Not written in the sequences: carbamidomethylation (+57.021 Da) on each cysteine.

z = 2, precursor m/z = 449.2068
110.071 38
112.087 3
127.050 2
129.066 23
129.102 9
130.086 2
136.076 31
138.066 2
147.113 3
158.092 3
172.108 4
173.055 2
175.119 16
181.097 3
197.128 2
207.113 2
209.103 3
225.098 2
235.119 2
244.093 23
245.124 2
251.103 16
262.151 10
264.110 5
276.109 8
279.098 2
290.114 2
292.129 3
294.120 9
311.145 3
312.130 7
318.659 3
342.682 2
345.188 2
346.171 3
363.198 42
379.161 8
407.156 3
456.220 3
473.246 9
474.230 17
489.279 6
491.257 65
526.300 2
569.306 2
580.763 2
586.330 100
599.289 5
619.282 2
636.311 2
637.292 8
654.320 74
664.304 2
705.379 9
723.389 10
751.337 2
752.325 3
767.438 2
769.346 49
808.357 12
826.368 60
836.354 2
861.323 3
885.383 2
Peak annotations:
- y1, 175.119
- y2, 262.151
- y3, 363.198
- y4, 491.257
- y5, 654.320
- y6, 769.346
- y7, 826.368
- b2, 129.066
- b3, 244.093
- b4, 407.156
- y1-NH3, 158.092
- y2-NH3, 245.124
- y3-H2O, 345.188
- y3-NH3, 346.171
- y4-H2O, 473.246
- y4-NH3, 474.230
- y5-H2O, 636.311
- y5-NH3, 637.292
- y5-H2O++, 318.659
- y6-H2O, 751.337
- y6-NH3, 752.325
- y7-H2O, 808.357
- a4, 379.161
- internal GD, 173.055
- internal DY-CO, 251.103
- internal DY, 279.098
- internal YQ, 292.129
- immonium R-NH3, 112.087
- immonium Y, 136.076
Top hit: AGDYQTSR
Confidence: almost certain, 99%
Alternatives: none in contention
Mods: none; Monoisotopic mass: 896.3988 Da; Explained intensity: 66%; Cleavages seen: 7 of 7; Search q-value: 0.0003; Precursor neutral mass: 896.399 Da

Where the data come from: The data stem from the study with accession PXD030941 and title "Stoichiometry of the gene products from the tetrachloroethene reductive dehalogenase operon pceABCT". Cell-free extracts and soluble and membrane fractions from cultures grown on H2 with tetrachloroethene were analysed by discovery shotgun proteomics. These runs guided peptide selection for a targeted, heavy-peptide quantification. Digestion of the proteins employed trypsin. Data were collected on Orbitrap Exploris 480.